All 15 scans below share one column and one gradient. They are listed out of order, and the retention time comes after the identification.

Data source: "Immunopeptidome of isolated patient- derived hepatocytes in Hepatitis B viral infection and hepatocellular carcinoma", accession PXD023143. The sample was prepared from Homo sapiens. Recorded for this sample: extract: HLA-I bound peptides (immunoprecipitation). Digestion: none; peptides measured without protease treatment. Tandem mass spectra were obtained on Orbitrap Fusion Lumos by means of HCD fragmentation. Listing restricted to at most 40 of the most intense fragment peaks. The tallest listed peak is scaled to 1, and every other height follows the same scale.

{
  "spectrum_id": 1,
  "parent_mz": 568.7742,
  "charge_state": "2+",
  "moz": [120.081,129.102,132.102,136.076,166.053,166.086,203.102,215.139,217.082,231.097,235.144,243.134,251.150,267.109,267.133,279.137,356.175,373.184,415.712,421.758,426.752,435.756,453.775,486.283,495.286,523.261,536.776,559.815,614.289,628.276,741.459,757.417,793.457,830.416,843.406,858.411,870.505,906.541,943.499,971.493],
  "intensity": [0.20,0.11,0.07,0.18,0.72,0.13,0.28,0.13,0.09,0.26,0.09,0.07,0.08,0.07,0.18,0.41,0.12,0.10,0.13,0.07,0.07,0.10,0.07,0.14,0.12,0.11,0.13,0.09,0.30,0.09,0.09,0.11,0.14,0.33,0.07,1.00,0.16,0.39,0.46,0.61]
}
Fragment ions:
- 166.053: y1
- 279.137: y2
- 523.261: y4
- 373.184: b3
- 614.289: b6
- 356.175: b7^2
- 858.411: b8
- 971.493: b9
- 215.139: y2-CH4SO
- 830.416: a8
- 943.499: a9
- 536.776: prec-CH4SO^2
- 120.081: imm F
Candidate sequences:
* TRDPSGPFLM(+15.99) (high, 99%)
Recorded at 51.4 min

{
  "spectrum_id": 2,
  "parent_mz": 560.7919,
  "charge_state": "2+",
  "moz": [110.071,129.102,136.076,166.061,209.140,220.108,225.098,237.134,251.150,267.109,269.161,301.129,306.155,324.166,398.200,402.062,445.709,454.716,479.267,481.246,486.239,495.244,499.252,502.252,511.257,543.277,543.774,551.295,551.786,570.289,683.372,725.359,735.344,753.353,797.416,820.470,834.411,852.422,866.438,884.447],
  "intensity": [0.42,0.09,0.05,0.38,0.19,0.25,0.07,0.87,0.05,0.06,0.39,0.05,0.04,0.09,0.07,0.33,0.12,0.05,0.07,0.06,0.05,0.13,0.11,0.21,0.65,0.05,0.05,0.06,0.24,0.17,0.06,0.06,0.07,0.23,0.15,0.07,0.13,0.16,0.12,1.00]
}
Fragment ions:
- 269.161: y2
- 398.200: y3
- 499.252: y4
- 570.289: y5
- 683.372: y6
- 797.416: y7
- 884.447: y8
- 511.257: y9^2
- 237.134: b2
- 324.166: b3
- 551.295: b5
- 852.422: b8
- 495.244: b9^2
- 251.150: y2-H2O
- 866.438: y8-H2O
- 502.252: y9-H2O^2
- 306.155: b3-H2O
- 834.411: b8-H2O
- 486.239: b9-H2O^2
- 209.140: a2
- 551.786: prec-H2O^2
- 225.098: int. HS
- 267.109: int. EH
- 110.071: imm H
Candidate sequences:
* VHSNIATEHI (high, 99%)
Recorded at 35.5 min

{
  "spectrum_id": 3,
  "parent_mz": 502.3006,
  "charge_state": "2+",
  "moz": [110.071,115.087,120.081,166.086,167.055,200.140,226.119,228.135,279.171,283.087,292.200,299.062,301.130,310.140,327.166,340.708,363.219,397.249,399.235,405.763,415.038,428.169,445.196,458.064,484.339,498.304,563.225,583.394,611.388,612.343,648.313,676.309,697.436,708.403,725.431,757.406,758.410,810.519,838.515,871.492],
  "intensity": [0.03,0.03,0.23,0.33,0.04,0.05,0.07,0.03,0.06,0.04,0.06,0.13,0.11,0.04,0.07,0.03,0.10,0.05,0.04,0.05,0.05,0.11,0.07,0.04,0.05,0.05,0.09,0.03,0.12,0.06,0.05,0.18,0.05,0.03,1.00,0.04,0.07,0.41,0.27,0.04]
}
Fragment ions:
- 166.086: y1
- 279.171: y2
- 399.235: b3
- 498.304: b4
- 611.388: b5
- 725.431: b6
- 363.219: b6^2
- 838.515: b7
- 708.403: b6-NH3
- 583.394: a5
- 697.436: a6
- 810.519: a7
- 200.140: int. IN-CO
- 228.135: int. IN
- 120.081: imm F
Candidate sequences:
* IERVINIF (high, 99%)
Recorded at 74.4 min

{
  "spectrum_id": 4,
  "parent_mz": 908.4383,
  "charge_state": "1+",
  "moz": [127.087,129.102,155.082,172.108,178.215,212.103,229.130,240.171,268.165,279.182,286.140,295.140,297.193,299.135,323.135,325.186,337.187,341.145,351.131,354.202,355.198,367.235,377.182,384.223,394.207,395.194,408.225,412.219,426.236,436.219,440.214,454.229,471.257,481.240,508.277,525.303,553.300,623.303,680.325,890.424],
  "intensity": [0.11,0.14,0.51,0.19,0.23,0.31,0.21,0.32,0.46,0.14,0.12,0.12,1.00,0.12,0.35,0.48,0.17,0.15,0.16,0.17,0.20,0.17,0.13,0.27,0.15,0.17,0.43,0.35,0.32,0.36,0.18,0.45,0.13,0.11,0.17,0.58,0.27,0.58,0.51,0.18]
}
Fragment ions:
- 623.303: y6
- 680.325: y7
- 286.140: b3
- 440.214: b5
- 553.300: b6
- 412.219: a5
- 525.303: a6
- 890.424: prec-H2O
Candidate sequences:
* VEGPGISSY (high, 99%)
Recorded at 51.2 min

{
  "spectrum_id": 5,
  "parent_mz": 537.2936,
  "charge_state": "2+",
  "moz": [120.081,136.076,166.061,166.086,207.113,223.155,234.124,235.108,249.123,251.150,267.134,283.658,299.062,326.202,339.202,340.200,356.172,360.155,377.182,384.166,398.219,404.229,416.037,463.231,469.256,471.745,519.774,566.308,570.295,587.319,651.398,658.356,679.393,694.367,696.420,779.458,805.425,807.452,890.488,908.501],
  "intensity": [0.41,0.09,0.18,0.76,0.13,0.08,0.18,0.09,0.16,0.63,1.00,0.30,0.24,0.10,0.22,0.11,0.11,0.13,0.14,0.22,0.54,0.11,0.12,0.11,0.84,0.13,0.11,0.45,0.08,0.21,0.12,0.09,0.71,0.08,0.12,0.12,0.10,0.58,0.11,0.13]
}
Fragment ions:
- 166.086: y1
- 267.134: y2
- 251.150: b2
- 398.219: b3
- 469.256: b4
- 566.308: b5
- 283.658: b5^2
- 679.393: b6
- 340.200: b6^2
- 807.452: b7
- 404.229: b7^2
- 908.501: b8
- 249.123: y2-H2O
- 377.182: y3-H2O
- 587.319: y5-H2O
- 658.356: y6-H2O
- 805.425: y7-H2O
- 471.745: y8-H2O^2
- 890.488: b8-H2O
- 223.155: a2
- 651.398: a6
- 779.458: a7
- 339.202: int. PLQ
- 356.172: int. HFA
- 120.081: imm F
Candidate sequences:
* IHFAPLQTF (high, 99%)
Recorded at 76.5 min

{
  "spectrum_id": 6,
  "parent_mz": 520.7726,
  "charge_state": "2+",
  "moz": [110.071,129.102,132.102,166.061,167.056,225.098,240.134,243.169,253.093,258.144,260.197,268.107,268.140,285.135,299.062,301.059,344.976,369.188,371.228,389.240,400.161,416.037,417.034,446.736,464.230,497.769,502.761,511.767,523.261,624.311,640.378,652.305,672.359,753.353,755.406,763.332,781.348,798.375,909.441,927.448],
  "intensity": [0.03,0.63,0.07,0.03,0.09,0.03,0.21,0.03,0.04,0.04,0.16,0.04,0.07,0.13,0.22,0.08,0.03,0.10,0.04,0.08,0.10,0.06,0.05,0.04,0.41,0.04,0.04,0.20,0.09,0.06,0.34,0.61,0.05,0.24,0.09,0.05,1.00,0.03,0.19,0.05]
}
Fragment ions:
- 132.102: y1
- 260.197: y2
- 389.240: y3
- 672.359: y6
- 268.140: b2
- 369.188: b3
- 523.261: b5
- 652.305: b6
- 781.348: b7
- 909.441: b8
- 243.169: y2-NH3
- 371.228: y3-H2O
- 763.332: b7-H2O
- 624.311: a6
- 753.353: a7
- 511.767: prec-H2O^2
- 240.134: int. EK-H2O
- 258.144: int. EK
Candidate sequences:
* (-17.03)-QRTPGEEKI (high, 99%)
Recorded at 35.3 min

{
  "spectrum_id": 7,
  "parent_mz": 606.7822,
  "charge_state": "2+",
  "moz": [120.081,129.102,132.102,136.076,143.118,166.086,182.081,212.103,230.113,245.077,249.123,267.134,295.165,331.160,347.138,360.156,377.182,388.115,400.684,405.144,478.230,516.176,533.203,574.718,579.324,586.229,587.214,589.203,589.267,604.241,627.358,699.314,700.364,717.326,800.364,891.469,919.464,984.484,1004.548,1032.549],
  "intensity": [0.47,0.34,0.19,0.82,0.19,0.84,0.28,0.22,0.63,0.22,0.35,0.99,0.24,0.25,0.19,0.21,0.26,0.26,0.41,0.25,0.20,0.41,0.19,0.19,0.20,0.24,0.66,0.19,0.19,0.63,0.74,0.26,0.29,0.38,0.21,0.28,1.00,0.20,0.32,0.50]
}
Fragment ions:
- 166.086: y1
- 267.134: y2
- 405.144: b3
- 533.203: b4
- 604.241: b5
- 717.326: b6
- 249.123: y2-H2O
- 377.182: y3-H2O
- 478.230: y4-H2O
- 388.115: b3-NH3
- 516.176: b4-NH3
- 586.229: b5-H2O
- 587.214: b5-NH3
- 699.314: b6-H2O
- 800.364: b7-H2O
- 230.113: a2
- 331.160: int. TQT
- 347.138: int. M(+15.99)QA
- 120.081: imm F
Candidate sequences:
* QEM(+15.99)QALTQTF (high, 99%)
Recorded at 57.8 min

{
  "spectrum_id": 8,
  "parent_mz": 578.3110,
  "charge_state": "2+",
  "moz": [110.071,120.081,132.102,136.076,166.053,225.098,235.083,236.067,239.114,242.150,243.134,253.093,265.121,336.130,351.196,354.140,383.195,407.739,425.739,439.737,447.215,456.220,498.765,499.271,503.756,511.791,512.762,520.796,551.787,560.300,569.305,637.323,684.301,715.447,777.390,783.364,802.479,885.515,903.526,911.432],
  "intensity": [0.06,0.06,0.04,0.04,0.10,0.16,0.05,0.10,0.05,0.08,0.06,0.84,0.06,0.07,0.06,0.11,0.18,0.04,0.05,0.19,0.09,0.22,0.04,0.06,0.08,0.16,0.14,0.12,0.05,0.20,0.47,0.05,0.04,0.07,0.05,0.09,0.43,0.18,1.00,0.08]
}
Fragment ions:
- 132.102: y1
- 715.447: y6
- 802.479: y7
- 903.526: y8
- 520.796: y9^2
- 253.093: b2
- 354.140: b3
- 684.301: b6
- 911.432: b8
- 456.220: b8^2
- 512.762: b9^2
- 885.515: y8-H2O
- 511.791: y9-H2O^2
- 235.083: b2-H2O
- 336.130: b3-H2O
- 447.215: b8-H2O^2
- 503.756: b9-H2O^2
- 225.098: a2
- 569.305: prec-H2O^2
- 239.114: int. HT
- 110.071: imm H
Candidate sequences:
* DHTSSRLNLL (high, 99%)
Recorded at 54.0 min

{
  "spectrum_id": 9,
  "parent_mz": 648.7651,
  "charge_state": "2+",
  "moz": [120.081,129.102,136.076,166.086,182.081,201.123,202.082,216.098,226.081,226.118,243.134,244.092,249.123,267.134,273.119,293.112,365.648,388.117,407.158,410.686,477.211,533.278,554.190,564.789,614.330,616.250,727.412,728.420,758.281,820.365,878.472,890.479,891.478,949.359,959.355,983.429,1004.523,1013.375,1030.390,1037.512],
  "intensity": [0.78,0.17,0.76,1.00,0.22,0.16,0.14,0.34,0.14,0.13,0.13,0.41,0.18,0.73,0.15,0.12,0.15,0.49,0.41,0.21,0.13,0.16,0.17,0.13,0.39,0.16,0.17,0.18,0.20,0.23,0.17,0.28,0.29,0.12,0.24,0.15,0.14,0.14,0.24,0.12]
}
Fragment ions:
- 166.086: y1
- 267.134: y2
- 244.092: b2
- 407.158: b3
- 554.190: b4
- 758.281: b6
- 959.355: b8
- 1030.390: b9
- 249.123: y2-H2O
- 226.081: b2-H2O
- 1013.375: b9-NH3
- 216.098: a2
- 202.082: int. SN
- 273.119: int. SNA
- 293.112: int. EY
- 120.081: imm F
- 136.076: imm Y
Candidate sequences:
* NEYM(+15.99)GFSNATF (high, 99%)
Recorded at 67.5 min

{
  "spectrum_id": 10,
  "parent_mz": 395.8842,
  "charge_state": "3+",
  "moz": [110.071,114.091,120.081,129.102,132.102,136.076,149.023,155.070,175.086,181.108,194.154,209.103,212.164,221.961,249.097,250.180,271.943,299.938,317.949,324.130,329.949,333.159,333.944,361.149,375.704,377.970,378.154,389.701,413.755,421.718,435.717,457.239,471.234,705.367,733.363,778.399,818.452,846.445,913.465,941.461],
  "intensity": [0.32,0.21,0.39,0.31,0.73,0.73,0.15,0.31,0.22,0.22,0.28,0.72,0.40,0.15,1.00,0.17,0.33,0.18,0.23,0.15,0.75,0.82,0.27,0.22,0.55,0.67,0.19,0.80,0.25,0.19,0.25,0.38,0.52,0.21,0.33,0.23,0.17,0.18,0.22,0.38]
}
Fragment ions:
- 132.102: y1
- 209.103: b2
- 324.130: b3
- 333.159: b6^2
- 778.399: b7
- 389.701: b7^2
- 941.461: b8
- 471.234: b8^2
- 114.091: y1-H2O
- 181.108: a2
- 913.465: a8
- 110.071: imm H
- 136.076: imm Y
Candidate sequences:
* AHDGQRIYIL (high, 99%)
Recorded at 55.9 min

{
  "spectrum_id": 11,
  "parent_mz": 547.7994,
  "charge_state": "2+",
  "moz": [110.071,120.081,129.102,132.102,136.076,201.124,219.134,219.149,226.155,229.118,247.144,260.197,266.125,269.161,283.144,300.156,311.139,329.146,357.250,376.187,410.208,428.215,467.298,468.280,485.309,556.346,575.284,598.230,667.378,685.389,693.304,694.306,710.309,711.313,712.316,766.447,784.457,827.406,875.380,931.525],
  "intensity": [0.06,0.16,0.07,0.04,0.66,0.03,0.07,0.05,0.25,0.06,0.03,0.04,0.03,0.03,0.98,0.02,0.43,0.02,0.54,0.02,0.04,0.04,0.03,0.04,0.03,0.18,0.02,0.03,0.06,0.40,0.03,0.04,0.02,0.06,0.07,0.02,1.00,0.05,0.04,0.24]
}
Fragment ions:
- 132.102: y1
- 260.197: y2
- 357.250: y3
- 485.309: y4
- 556.346: y5
- 685.389: y6
- 784.457: y7
- 931.525: y8
- 311.139: b2
- 410.208: b3
- 467.298: y4-H2O
- 468.280: y4-NH3
- 667.378: y6-H2O
- 766.447: y7-H2O
- 283.144: a2
- 201.124: int. VE-CO
- 219.149: int. FV-CO
- 226.155: int. PK
- 229.118: int. VE
- 247.144: int. FV
- 300.156: int. VEA
- 329.146: int. EAQ
- 376.187: int. FVE
- 428.215: int. VEAQ
- 120.081: imm F
- 136.076: imm Y
Candidate sequences:
* YFVEAQPKI (high, 99%)
Recorded at 57.6 min

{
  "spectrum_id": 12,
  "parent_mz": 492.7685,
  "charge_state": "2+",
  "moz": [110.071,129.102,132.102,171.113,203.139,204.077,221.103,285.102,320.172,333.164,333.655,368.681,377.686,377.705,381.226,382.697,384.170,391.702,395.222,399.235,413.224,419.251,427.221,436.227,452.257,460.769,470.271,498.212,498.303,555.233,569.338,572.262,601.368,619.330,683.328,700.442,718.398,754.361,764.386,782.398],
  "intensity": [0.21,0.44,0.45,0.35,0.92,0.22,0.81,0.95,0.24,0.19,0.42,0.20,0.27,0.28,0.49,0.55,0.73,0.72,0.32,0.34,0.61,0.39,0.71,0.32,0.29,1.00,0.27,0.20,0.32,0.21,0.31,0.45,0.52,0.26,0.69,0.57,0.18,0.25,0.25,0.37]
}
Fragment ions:
- 132.102: y1
- 203.139: y2
- 601.368: y6
- 700.442: y7
- 419.251: y8^2
- 285.102: b2
- 384.170: b3
- 498.212: b4
- 555.233: b5
- 683.328: b6
- 782.398: b7
- 391.702: b7^2
- 427.221: b8^2
- 221.103: b2-CH4SO
- 320.172: b3-CH4SO
- 619.330: b6-CH4SO
- 333.164: b6-H2O^2
- 333.655: b6-NH3^2
- 718.398: b7-CH4SO
- 764.386: b7-H2O
- 382.697: b7-H2O^2
- 460.769: prec-CH4SO^2
- 171.113: int. VA
- 399.235: int. VNGK
- 110.071: imm H
Candidate sequences:
* M(+15.99)HVNGKVAL (high, 99%)
Recorded at 31.9 min

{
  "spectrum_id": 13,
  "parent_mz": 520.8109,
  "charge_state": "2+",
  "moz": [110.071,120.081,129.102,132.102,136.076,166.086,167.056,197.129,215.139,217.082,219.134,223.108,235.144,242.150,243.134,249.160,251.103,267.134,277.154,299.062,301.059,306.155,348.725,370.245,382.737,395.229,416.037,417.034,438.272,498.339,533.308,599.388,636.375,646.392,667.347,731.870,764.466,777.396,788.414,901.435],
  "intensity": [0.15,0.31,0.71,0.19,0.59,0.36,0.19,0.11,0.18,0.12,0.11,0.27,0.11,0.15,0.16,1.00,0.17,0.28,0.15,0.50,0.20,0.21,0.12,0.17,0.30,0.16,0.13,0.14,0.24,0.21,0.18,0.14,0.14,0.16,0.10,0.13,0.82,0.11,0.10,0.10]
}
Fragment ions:
- 166.086: y1
- 267.134: y2
- 395.229: y3
- 636.375: y5
- 764.466: y6
- 382.737: y6^2
- 277.154: b2
- 533.308: b4
- 646.392: b5
- 438.272: b7^2
- 249.160: a2
- 242.150: int. QI
- 370.245: int. IKQ
- 498.339: int. KQIK
- 120.081: imm F
- 136.076: imm Y
Candidate sequences:
* YIKQIKTF (high, 99%)
Recorded at 54.9 min

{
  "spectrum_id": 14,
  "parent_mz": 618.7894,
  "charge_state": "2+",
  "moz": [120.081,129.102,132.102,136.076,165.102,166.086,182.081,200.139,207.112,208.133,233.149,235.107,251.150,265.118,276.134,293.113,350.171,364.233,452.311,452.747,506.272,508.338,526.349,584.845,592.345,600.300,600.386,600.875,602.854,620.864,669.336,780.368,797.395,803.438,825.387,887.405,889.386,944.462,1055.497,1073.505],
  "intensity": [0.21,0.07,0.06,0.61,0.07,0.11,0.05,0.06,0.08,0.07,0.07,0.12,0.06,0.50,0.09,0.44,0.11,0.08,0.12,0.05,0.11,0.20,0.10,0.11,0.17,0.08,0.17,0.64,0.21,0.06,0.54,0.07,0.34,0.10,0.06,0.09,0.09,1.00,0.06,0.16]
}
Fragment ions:
- 166.086: y1
- 350.171: y3
- 506.272: y4
- 669.336: y5
- 797.395: y6
- 944.462: y7
- 1073.505: y8
- 293.113: b2
- 887.405: b6
- 235.107: y2-H2O
- 780.368: y6-NH3
- 1055.497: y8-H2O
- 265.118: a2
- 276.134: int. FQ
- 120.081: imm F
- 136.076: imm Y
Candidate sequences:
* YEFQYRPSF (high, 99%)
Recorded at 67.1 min

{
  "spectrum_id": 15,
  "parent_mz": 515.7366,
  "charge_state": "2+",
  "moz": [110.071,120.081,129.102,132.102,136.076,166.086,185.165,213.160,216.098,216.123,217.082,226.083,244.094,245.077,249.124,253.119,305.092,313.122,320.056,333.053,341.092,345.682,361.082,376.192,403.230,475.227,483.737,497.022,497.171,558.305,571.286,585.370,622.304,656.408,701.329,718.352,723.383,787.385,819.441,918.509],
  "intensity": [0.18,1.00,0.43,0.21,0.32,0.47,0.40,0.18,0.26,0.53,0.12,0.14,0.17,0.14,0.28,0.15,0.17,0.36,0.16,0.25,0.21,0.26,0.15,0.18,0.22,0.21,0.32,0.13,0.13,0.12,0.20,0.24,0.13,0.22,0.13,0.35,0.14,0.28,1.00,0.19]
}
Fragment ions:
- 166.086: y1
- 313.122: y2
- 787.385: y6
- 244.094: b2
- 571.286: b5
- 718.352: b6
- 249.124: y2-CH4SO
- 723.383: y6-CH4SO
- 226.083: b2-H2O
- 701.329: b6-NH3
- 216.098: a2
- 483.737: prec-CH4SO^2
- 120.081: imm F
Candidate sequences:
* NEKQAFM(+15.99)F (high, 98%)
Recorded at 56.8 min